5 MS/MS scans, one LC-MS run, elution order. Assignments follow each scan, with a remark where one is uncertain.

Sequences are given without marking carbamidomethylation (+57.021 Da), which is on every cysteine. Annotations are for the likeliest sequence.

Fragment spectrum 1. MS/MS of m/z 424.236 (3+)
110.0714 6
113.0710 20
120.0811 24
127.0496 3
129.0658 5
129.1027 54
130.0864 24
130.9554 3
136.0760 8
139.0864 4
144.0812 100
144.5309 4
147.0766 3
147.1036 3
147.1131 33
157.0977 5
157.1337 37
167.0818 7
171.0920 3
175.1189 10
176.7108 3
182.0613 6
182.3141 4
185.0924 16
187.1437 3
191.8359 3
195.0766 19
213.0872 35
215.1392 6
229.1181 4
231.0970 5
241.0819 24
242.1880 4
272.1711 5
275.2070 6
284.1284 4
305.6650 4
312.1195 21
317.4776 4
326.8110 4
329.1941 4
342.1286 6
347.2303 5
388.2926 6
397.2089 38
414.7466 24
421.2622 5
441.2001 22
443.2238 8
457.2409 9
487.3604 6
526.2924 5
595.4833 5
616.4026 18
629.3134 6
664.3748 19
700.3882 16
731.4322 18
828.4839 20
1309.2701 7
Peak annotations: 147.1131 (y1); 275.2070 (y2); 388.2926 (y3); 487.3604 (y4); 616.4026 (y5); 731.4322 (y6); 828.4839 (y7); 414.7466 (y7++); 129.1027 (y1-H2O); 130.0864 (y1-NH3); 241.0819 (b2-H2O); 312.1195 (b3-H2O); 231.0970 (a2); 342.1286 (internal PDE); 397.2089 (internal AIPD); 441.2001 (internal PDEV)
Best match: Q(deam)EAIPDEVIKK, probability 95%
Modified residues: deamidation on Q1
Molecular formula: C56H95N13O20
Intensity explained: 42%
Backbone bonds with an ion: 7 of 10
Stretches of unproven order: Q1-I4

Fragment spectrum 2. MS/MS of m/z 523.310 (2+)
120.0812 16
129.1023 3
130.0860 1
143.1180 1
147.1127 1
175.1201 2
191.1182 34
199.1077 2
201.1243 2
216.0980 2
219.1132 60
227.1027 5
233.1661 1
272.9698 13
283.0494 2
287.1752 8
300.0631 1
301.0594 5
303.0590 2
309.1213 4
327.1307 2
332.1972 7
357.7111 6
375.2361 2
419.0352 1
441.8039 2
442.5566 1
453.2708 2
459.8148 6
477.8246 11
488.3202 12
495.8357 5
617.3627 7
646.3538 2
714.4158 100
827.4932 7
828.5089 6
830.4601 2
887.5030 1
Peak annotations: 175.1201 (y1); 375.2361 (y3); 488.3202 (y4); 617.3627 (y5); 714.4158 (y6); 357.7111 (y6++); 827.4932 (y7); 219.1132 (b2); 332.1972 (b3); 191.1182 (a2); 199.1077 (internal PQ(deam)-CO); 201.1243 (internal LS); 227.1027 (internal PQ(deam)); 453.2708 (internal IPQ(deam)L); 120.0812 (Imm-F)
Best match: AFIPQ(deam)LLSR, probability 90%
Modified residues: deamidation on Q5
Molecular formula: C49H80N12O13
Intensity explained: 76%
Backbone bonds with an ion: 6 of 8
Stretches of unproven order: A1-F2, L7-S8

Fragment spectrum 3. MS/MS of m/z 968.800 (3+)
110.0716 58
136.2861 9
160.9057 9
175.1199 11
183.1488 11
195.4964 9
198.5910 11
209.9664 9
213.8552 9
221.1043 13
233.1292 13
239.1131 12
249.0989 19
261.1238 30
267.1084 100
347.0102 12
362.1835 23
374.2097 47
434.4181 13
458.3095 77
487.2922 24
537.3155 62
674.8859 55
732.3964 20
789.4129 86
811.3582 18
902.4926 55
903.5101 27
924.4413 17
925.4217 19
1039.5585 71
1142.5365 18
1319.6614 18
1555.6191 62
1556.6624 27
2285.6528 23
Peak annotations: 175.1199 (y1); 458.3095 (y4); 789.4129 (y7); 902.4926 (y8); 1039.5585 (y9); 674.8859 (y12++); 732.3964 (y13++); 267.1084 (b2); 811.3582 (b7); 924.4413 (b8); 249.0989 (b2-H2O); 362.1835 (b3-H2O); 239.1131 (a2); 110.0716 (Imm-H)
Best match: HELNTSEIEEEEDPLVHLSEDVIAR via the M+1 peak, probability 90%
Modified residues: none
Molecular formula: C123H195N33O48
Intensity explained: 57%
Backbone bonds with an ion: 10 of 24
Stretches of unproven order: H1-E2, L3-E7, P14-V16, S19-D21, V22-A24

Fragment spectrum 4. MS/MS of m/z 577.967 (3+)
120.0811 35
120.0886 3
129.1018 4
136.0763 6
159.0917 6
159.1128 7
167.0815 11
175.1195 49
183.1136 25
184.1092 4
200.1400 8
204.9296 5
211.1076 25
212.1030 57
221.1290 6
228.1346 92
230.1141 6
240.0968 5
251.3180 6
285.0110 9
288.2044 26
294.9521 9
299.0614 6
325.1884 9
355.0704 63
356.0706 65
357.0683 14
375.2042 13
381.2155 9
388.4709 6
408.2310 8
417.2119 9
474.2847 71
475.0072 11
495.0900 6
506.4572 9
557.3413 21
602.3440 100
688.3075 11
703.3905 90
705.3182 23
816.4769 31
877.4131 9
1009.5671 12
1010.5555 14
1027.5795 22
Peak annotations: 175.1195 (y1); 288.2044 (y2); 474.2847 (y3); 602.3440 (y4); 703.3905 (y5); 816.4769 (y6); 1027.5795 (y8); 228.1346 (b2); 375.2042 (b3); 705.3182 (b6); 1009.5671 (y8-H2O); 1010.5555 (y8-NH3); 211.1076 (b2-NH3); 200.1400 (a2); 184.1092 (internal PN-CO); 212.1030 (internal PN); 230.1141 (internal TQ); 325.1884 (internal PNL); 120.0811 (Imm-F); 159.0917 (Imm-W)
Best match: LNFSDQPNLTQWIR, probability 99%
Modified residues: none
Molecular formula: C78H118N22O23
Intensity explained: 67%
Backbone bonds with an ion: 9 of 13
Stretches of unproven order: L1-N2, S4-Q6, P7-N8

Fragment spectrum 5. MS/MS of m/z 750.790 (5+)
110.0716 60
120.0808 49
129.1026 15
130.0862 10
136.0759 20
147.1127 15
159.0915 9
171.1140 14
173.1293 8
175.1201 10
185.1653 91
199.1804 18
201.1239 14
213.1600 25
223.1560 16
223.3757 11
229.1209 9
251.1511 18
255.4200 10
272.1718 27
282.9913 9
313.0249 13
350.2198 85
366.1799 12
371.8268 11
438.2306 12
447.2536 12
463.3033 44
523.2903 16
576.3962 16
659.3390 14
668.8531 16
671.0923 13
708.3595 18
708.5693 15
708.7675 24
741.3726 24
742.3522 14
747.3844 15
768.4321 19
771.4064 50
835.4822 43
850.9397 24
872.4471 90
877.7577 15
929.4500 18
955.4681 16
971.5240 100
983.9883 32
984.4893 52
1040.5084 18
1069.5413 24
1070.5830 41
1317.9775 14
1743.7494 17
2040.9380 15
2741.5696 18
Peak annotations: 147.1127 (y1); 523.2903 (y4); 771.4064 (y6); 872.4471 (y7); 971.5240 (y8); 1070.5830 (y9); 668.8531 (y11++); 955.4681 (y16++); 708.3595 (y30^5); 213.1600 (b2); 350.2198 (b3); 463.3033 (b4); 576.3962 (b5); 835.4822 (b8); 129.1026 (y1-H2O); 130.0862 (y1-NH3); 659.3390 (b12-NH3++); 185.1653 (a2); 747.3844 (parent-NH3^5); 171.1140 (internal IG); 173.1293 (internal VT-CO); 201.1239 (internal VT); 223.1560 (internal LH-CO); 251.1511 (internal LH); 366.1799 (internal EHV); 110.0716 (Imm-H); 120.0808 (Imm-F)
Best match: VLHLIGMALQEEKQHLEN(deam)VTEEHVVTFTFTQK, probability 75%; else VLHLIGMALQ(deam)EEKQHLENVTEEHVVTFTFTQK, probability 5%; else VLHLIGMALQEEKQ(deam)HLENVTEEHVVTFTFTQK, probability 5%
The doubt is over which residue is modified.

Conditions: The sample was obtained from Homo sapiens. The digestion used trypsin. Fragmentation mode: HCD.